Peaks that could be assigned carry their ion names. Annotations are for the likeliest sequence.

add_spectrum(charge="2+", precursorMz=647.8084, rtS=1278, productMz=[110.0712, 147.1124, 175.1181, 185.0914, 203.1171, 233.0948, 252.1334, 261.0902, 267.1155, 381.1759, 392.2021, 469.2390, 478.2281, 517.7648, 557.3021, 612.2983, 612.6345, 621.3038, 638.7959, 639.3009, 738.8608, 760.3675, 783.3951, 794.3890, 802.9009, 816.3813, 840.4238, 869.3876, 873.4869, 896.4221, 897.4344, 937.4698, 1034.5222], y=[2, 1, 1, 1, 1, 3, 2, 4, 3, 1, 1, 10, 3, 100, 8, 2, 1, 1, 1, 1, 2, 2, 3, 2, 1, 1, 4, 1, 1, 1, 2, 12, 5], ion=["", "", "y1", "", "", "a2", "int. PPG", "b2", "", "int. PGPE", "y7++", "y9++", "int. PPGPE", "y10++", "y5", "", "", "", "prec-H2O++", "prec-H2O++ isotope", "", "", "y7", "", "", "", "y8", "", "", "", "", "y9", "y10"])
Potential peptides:
  EMPPGPEPPTSR (0.99)
Modified residues: none | Molecular formula: C55H87N15O19S | Monoisotopic mass: 1293.6023 Da | Matched intensity: 85% | Source protein: Docking protein 3 (DOK3, Q7L591) | Protein's organism: Homo sapiens | Neutral mass: 1293.602 Da

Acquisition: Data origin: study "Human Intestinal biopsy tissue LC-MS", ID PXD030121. Organism of origin: Homo sapiens. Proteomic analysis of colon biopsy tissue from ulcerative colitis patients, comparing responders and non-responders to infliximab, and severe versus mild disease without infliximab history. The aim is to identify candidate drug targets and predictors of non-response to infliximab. Sample details: material: colon biopsy tissue; clinical group: severe ulcerative colitis; treatment: none (no infliximab history). The proteins had been digested by trypsin. Measured on Orbitrap Exploris 480 (HCD).